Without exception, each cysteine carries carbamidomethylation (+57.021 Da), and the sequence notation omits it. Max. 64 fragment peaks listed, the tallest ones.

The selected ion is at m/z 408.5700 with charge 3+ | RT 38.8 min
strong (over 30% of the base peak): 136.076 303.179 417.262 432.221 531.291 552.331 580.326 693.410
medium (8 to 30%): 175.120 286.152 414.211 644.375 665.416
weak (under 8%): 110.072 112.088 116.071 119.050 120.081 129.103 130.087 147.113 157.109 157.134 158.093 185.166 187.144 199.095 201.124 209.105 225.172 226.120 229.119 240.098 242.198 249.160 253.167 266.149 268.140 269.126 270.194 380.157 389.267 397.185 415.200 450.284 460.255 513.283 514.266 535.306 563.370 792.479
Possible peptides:
1. RIFYIVEQR: 0.99
Modifications: none
Theoretical neutral mass: 1222.6822 Da
Source protein: Histidine--tRNA ligase, mitochondrial (HARS2, P49590)
Taxon: Homo sapiens
Neutral mass: 1222.688 Da
Order not shown by the fragments: R1-I2
Identified fragments:
imm(R-NH3)	112.09
imm(F)	120.08
imm(Y)	136.08
y1-H2O	157.11
y1-NH3	158.09
y1	175.12
int(VE-CO)	201.12
int(VE)	229.12
a2	242.20
b2-NH3	253.17
y4^2	266.15
b2	270.19
y2-NH3	286.15
y2	303.18
a3	389.27
y3-H2O	414.21
b3	417.26
y3	432.22
y4-H2O	513.28
y4-NH3	514.27
y4	531.29
a4	552.33
b4	580.33
y5	644.38
a5	665.42
b5	693.41
b6	792.48

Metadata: Origin (species): Homo sapiens. The technique used to fragment the peptides was HCD.